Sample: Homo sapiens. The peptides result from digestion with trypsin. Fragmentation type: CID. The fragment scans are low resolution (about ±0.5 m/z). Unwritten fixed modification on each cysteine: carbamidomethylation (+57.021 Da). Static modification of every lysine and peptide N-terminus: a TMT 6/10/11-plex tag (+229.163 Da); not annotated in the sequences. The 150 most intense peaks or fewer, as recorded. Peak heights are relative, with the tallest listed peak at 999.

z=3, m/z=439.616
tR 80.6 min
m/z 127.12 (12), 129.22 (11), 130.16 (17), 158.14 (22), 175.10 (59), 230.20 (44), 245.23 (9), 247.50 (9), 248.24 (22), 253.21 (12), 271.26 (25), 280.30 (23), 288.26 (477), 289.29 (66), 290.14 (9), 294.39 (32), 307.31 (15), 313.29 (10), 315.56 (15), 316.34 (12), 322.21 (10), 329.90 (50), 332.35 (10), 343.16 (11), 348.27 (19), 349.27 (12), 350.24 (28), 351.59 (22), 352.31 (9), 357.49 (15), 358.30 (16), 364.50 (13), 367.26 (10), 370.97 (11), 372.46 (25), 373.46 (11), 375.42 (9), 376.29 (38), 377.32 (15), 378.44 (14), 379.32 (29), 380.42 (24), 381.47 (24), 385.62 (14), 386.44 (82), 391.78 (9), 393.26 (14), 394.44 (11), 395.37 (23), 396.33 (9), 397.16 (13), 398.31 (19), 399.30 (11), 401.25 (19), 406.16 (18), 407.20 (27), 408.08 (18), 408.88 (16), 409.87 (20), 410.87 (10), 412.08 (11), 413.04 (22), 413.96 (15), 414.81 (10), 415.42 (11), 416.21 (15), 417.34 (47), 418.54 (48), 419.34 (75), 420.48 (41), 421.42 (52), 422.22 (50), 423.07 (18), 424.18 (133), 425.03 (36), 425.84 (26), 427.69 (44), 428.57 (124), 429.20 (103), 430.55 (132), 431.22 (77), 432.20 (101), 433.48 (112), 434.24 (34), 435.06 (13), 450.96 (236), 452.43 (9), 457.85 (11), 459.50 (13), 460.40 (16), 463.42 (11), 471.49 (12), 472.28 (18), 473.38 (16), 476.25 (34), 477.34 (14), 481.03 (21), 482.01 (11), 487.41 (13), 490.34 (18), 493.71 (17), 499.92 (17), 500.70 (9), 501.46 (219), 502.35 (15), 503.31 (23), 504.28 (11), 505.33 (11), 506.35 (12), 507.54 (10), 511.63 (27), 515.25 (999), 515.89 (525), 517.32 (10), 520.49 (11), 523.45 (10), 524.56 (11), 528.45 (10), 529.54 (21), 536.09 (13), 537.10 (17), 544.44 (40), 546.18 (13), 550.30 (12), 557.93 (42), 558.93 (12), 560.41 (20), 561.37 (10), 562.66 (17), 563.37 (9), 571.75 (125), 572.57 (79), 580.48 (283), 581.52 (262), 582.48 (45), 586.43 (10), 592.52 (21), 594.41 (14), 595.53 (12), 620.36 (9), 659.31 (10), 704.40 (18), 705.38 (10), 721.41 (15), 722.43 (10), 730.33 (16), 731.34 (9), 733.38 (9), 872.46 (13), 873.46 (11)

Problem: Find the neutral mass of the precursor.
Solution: Evaluating 3 × (m/z − 1.00728) gives 1315.826 Da.

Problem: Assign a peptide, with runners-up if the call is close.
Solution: {"KALEELR": "95%"}

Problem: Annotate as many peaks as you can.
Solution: 175.10 -> y1, 288.26 -> y2, 417.34 -> y3, 386.44 -> b3++, 450.96 -> b4++, 515.25 -> b5++, 571.75 -> b6++, 158.14 -> y1-NH3, 271.26 -> y2-NH3